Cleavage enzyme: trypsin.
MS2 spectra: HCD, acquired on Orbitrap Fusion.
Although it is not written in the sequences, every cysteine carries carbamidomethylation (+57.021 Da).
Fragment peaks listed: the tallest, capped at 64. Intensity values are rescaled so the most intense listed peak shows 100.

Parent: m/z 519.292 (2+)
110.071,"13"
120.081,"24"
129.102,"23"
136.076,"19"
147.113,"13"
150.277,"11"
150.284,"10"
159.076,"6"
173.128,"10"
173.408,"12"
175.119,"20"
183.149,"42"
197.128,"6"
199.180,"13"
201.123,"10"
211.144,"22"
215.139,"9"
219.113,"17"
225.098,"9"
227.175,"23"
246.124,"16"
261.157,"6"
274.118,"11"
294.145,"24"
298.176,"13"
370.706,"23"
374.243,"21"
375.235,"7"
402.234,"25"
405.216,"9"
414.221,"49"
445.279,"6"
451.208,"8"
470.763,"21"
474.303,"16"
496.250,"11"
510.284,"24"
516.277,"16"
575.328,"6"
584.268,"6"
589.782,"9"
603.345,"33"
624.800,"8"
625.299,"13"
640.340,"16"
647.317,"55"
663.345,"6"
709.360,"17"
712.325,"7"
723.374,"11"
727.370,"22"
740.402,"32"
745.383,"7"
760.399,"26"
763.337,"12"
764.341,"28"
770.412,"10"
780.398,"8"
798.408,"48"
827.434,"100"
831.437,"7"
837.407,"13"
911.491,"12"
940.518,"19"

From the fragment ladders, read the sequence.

Taking the precursor at m/z 519.292 with its charge of 2+, we get a neutral mass of 1036.569 Da.

From the C-terminus, the y series, with water plus one proton (19.018) as its origin:
y1 175.119: +156.101 = R
y3 375.235: +200.116 = maybe L/I + S, or T + V; order not shown
y4 474.303: +99.068 = V
y5 603.345: +129.042 = E
y6 740.402: +137.057 = H
y7 827.434: +87.032 = S
y8 940.518: +113.084 = L/I
Last y ion to whole peptide (MH+): 97.06 = P

With a proton (1.007) as the starting point, the b ladder from the N-terminus reads:
b2 211.144: +210.137 = maybe L/I + P; order not shown
b3 298.176: +87.032 = S
b? 663.345: +365.169 = an unread stretch
Mass difference, last b ion to MH+ minus H2O: 356.22 = an unread stretch

Result: PLSHEV[gap 200.116]R, incomplete where a mass is shown. Read L as L or I.

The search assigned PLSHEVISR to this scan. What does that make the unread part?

200.116 = IS (calculated 200.116)
Its calculated mass is 1036.567 Da, and the precursor gives 1036.569.

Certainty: high, 99%
Peak assignments:
175.119 → y1
375.235 → y3
474.303 → y4
603.345 → y5
740.402 → y6
370.706 → y6^2
827.434 → y7
414.221 → y7^2
940.518 → y8
470.763 → y8^2
211.144 → b2
298.176 → b3
663.345 → b6
723.374 → y6-NH3
405.216 → y7-H2O^2
183.149 → a2
510.284 → precursor-H2O^2
173.128 → LS-CO internal
201.123 → LS internal
225.098 → SH internal
110.071 → immonium H